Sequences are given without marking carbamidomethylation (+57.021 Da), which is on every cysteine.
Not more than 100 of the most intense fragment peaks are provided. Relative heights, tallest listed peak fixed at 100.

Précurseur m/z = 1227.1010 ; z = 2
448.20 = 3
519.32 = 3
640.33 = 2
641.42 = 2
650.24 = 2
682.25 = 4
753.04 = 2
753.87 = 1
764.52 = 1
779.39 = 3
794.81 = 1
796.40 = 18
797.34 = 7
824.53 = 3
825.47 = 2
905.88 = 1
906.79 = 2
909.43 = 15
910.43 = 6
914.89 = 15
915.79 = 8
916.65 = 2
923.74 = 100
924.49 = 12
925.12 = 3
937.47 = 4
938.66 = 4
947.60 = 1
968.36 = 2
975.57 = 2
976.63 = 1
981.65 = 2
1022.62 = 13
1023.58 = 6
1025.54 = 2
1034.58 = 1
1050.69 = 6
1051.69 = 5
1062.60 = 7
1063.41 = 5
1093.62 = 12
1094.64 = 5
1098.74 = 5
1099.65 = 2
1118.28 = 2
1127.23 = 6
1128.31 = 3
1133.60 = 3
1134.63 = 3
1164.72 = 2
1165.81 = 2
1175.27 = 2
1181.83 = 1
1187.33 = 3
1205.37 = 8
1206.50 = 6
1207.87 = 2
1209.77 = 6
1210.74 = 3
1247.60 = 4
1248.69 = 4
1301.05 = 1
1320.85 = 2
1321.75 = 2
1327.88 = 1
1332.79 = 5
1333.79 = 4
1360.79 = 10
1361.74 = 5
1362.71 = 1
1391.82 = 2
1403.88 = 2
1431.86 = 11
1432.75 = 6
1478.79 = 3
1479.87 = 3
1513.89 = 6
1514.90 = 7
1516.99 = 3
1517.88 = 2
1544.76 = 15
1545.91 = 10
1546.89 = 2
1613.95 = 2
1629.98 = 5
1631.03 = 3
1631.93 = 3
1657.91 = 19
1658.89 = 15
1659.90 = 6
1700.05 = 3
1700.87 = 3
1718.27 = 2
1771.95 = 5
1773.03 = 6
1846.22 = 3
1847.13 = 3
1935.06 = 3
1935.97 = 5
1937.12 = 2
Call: TVEYDPNRSANIALINYADGEK (99%)
Formula: C106H165N29O38
Calculated monoisotopic mass: 2452.1870 Da
Precursor error: +0.2 ppm
Explained intensity: 61%
Cleavages seen: 13 of 21
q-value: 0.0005
Species: Bacillus subtilis
Order not shown by the fragments: T1-V2, E3-D5, P6-R8, D19-K22
Ions assigned:
448.20	y4
519.32	y5
682.25	y6
796.40	y7
909.43	y8
1022.62	y9
1093.62	y10
1391.82	y13
1478.79	y14
923.74	y17++
1127.23	y20++
1133.60	b10
1247.60	b11
1360.79	b12
1431.86	b13
1544.76	b14
1657.91	b15
1771.95	b16
1935.06	b17
779.39	y7-NH3
1332.79	a12
1629.98	a15
797.34	y7 isotope
910.43	y8 isotope
1023.58	y9 isotope
1094.64	y10 isotope
1248.69	b11 isotope
1361.74	b12 isotope
1432.75	b13 isotope
1479.87	y14 isotope
1545.91	b14 isotope
1658.89	b15 isotope
1773.03	b16 isotope

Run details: Sample origin: Bacillus subtilis subsp. subtilis str. 168. Conditions of this sample: strain: 168 trp+; material: cells (intracellular proteins); extract: Lys-C digest; method: LTQ Orbitrap Elite, CID. Fragmentation technique: CID. Fragment masses are of low resolution, good to about 0.5 m/z.